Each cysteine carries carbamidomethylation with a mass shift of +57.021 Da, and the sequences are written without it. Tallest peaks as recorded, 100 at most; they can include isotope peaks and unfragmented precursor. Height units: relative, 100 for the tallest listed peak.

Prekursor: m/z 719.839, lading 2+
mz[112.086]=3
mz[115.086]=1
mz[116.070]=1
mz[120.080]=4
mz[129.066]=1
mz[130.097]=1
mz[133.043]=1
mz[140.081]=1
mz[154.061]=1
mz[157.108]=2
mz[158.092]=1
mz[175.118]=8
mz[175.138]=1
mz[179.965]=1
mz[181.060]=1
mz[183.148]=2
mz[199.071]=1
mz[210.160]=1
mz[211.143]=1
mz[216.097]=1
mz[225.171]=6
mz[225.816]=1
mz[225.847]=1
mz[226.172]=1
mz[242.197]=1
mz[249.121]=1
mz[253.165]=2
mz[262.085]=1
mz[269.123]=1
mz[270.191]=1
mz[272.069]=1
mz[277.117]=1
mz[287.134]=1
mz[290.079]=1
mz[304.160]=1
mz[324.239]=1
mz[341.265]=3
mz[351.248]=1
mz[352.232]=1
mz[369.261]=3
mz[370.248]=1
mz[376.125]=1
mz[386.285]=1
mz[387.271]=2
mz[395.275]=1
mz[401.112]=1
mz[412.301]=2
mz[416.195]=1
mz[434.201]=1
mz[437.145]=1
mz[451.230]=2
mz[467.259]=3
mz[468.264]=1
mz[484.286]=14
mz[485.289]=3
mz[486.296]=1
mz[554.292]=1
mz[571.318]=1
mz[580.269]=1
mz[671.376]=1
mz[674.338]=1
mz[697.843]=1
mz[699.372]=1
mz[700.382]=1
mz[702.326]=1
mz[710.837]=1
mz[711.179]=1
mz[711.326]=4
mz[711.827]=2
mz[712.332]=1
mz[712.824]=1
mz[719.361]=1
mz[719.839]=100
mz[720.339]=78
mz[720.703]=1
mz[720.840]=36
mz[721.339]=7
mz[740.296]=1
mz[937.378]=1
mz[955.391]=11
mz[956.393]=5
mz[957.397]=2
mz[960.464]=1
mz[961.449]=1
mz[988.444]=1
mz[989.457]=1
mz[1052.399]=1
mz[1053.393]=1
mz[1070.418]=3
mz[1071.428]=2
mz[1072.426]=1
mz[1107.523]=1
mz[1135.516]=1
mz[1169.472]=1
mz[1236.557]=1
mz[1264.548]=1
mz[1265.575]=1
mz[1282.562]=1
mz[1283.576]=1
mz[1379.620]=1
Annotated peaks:
  719.839 parent(2+)
  720.339 parent(2+) M+1
  720.840 parent(2+) M+2
  484.286 b4
  955.391 y7
  175.118 y1
  721.339 parent(2+) M+3
  956.393 y7 M+1
  120.080 F immonium
  711.326 parent-NH3(2+)
  112.086 R-NH3 immonium
  369.261 b3
  467.259 b4-NH3
  485.289 b4 M+1
  341.265 a3
  1070.418 y8
  711.827 parent-NH3(2+) M+1
  157.108 y1-H2O
  253.165 b2-NH3
  451.230 y3
  957.397 y7 M+2
  1071.428 y8 M+1
  988.444 b8
  133.043 C(cam) immonium
  290.079 int CE
  270.191 b2
  158.092 y1-NH3
  712.332 parent-NH3(2+) M+2
  710.837 parent-H2O(2+)
  1264.548 b10
  1282.562 y10
  242.197 a2
  352.232 b3-NH3
  699.372 b6
  216.097 int SQ
  287.134 y2-NH3
  249.121 int EF-CO
  1169.472 y9
  277.117 int EF
  571.318 b5
  434.201 y3-NH3
  1052.399 y8-H2O
  468.264 b4-NH3 M+1
  437.145 int CEF
  1072.426 y8 M+2
  304.160 y2
  1135.516 b9
  262.085 int CE-CO
  554.292 b5-NH3
  351.248 b3-H2O
  376.125 int SQC
  671.376 a6
  486.296 b4 M+2
  580.269 y4
  272.069 int CE-H2O
  1107.523 a9
  740.296 y5
  1283.576 y10 M+1
  937.378 y7-H2O
  1236.557 a10
Possible identities:
- RLVN[+0.9840]SQCEFER	confident, 99%
Modifications: deamidation on N4
Formula: C59H95N19O21S
Share of listed intensity explained: 91%
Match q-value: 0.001
Order not fixed by the main ion series: none

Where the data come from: This one is from Homo sapiens. The sample: strain: Expi293F; material: purified recombinant PBAF complex bound to acetylated nucleosome; treatment: DSS cross-linking with ADP-BeF3. Enzyme used for proteolysis: trypsin. Note that the data were acquired on Q Exactive with HCD fragmentation.